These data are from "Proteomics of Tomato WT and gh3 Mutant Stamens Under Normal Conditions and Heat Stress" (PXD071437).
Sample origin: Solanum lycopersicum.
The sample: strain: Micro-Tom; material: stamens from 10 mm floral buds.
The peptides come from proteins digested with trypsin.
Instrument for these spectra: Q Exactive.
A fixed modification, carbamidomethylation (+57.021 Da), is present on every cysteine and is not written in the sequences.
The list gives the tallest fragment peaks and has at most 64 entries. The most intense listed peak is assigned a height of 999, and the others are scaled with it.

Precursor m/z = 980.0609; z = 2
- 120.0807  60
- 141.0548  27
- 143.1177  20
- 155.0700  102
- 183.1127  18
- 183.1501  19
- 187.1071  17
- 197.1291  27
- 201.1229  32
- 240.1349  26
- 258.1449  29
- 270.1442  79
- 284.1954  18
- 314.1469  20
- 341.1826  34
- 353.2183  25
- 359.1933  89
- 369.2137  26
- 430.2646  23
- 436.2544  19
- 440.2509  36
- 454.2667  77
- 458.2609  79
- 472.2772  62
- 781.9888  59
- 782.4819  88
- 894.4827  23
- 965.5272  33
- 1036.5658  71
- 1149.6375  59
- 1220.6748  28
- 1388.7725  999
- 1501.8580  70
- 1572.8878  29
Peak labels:
F immonium: 120.0807
b2-H2O: 183.1127
internal SV: 187.1071
b2: 201.1229
internal PAA: 240.1349
internal SVA: 258.1449
b3-H2O: 270.1442
internal VAI: 284.1954
internal AIPA: 353.2183
internal TSVA: 359.1933
b4-H2O: 369.2137
a5: 430.2646
b5-H2O: 440.2509
b5: 458.2609
y8: 894.4827
y9: 965.5272
y10: 1036.5658
y11: 1149.6375
y12: 1220.6748
y14: 1388.7725
y15: 1501.8580
y16: 1572.8878
Match: VTSVAIPAALAASALFMIGR
Reliability: 90%
Modifications: none | Formula: C89H151N23O24S | Monoisotopic mass: 1958.1023 Da | Share of listed intensity explained: 77% | Bonds covered: 9 of 19 | Source protein: Uncharacterized protein (LOC101248782, A0A3Q7H2V7) | Location: 36-55 | Measured neutral mass: 1958.107 Da | Stretches of unproven order: V1-T2, S3-V4, P7-A8, S13-R20